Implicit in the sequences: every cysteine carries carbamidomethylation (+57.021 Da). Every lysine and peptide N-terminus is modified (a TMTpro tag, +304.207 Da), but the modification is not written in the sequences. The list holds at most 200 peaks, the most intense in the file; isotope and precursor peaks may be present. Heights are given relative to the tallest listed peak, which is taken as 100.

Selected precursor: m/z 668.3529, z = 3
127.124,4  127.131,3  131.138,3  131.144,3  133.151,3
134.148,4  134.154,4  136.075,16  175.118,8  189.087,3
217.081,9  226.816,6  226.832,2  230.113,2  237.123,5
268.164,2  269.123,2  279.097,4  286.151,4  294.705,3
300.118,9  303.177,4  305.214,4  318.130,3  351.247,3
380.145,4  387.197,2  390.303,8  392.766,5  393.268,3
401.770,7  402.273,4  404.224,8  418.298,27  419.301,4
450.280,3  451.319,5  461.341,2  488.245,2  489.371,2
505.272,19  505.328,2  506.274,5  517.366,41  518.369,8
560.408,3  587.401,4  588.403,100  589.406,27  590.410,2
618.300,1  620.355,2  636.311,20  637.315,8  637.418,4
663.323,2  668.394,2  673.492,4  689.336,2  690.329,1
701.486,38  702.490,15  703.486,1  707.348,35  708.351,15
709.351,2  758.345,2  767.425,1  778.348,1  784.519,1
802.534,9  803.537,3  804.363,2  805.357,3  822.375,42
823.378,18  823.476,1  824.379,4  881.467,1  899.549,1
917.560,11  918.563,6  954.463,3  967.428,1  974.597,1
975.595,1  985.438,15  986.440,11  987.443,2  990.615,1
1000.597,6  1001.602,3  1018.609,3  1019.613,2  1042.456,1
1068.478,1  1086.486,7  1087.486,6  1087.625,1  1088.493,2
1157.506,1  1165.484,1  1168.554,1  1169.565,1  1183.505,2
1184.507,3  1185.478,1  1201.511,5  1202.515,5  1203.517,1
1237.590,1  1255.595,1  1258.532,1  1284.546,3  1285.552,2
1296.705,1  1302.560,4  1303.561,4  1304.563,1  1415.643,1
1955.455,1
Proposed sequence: IVAITDTYDAMTTQR (almost certain)
PTMs: only the fixed ones
Chemical formula: C80[13C]7H144N20[15N]2O29S
Precursor error: +0.1 ppm
Matched intensity: 88%
Bonds covered: 14 of 14
From protein: HD-GYP hydrolase domain containing protein (Bd2325, Q6MKR0)
Residues whose order the peaks leave open: none
Annotated peaks:
| m/z | ion |
|---|---|
| 127.124 | reporter |
| 127.131 | reporter |
| 131.138 | reporter |
| 131.144 | reporter |
| 133.151 | reporter |
| 134.148 | reporter |
| 134.154 | reporter |
| 136.075 | imm Y |
| 175.118 | y1 |
| 189.087 | internal TD-CO |
| 217.081 | internal TD |
| 230.113 | internal TQ |
| 279.097 | internal YD |
| 286.151 | y2-NH3 |
| 300.118 | internal TDT-H2O |
| 303.177 | y2 |
| 305.214 | intact tag |
| 318.130 | internal TDT |
| 380.145 | internal DTY |
| 387.197 | y3-NH3 |
| 390.303 | a1 |
| 404.224 | y3 |
| 418.298 | b1 |
| 419.301 | b1+i |
| 488.245 | y4-NH3 |
| 489.371 | a2 |
| 505.272 | y4 |
| 506.274 | y4+i |
| 517.366 | b2 |
| 518.369 | b2+i |
| 560.408 | a3 |
| 588.403 | b3 |
| 589.406 | b3+i |
| 590.410 | b3+2i |
| 618.300 | y5-H2O |
| 636.311 | y5 |
| 637.315 | y5+i |
| 673.492 | a4 |
| 689.336 | y6-H2O |
| 690.329 | y6-NH3 |
| 701.486 | b4 |
| 702.490 | b4+i |
| 703.486 | b4+2i |
| 707.348 | y6 |
| 708.351 | y6+i |
| 709.351 | y6+2i |
| 784.519 | b5-H2O |
| 802.534 | b5 |
| 803.537 | b5+i |
| 804.363 | y7-H2O |
| 822.375 | y7 |
| 823.378 | y7+i |
| 824.379 | y7+2i |
| 899.549 | b6-H2O |
| 917.560 | b6 |
| 918.563 | b6+i |
| 967.428 | y8-H2O |
| 985.438 | y8 |
| 986.440 | y8+i |
| 987.443 | y8+2i |
| 990.615 | a7 |
| 1000.597 | b7-H2O |
| 1001.602 | b7-H2O+i |
| 1018.609 | b7 |
| 1019.613 | b7+i |
| 1068.478 | y9-H2O |
| 1086.486 | y9 |
| 1087.486 | y9+i |
| 1088.493 | y9+2i |
| 1183.505 | y10-H2O |
| 1184.507 | y10-H2O+i |
| 1201.511 | y10 |
| 1202.515 | y10+i |
| 1203.517 | y10+2i |
| 1284.546 | y11-H2O |
| 1285.552 | y11-H2O+i |
| 1296.705 | b9 |
| 1302.560 | y11 |
| 1303.561 | y11+i |
| 1304.563 | y11+2i |
| 1415.643 | y12 |

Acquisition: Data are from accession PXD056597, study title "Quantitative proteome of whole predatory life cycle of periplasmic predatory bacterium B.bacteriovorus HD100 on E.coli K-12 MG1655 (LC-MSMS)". The sample derives from Bdellovibrio bacteriovorus HD100. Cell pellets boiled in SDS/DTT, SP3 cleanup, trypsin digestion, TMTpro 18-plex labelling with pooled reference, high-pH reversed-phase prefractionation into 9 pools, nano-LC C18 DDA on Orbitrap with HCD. Sample details: strain: HD100 and K-12 MG1655; material: cell pellet; genotype: wild type; medium: Ca/HEPES buffer. The enzyme used for digestion was trypsin. Recorded on Orbitrap Fusion Lumos.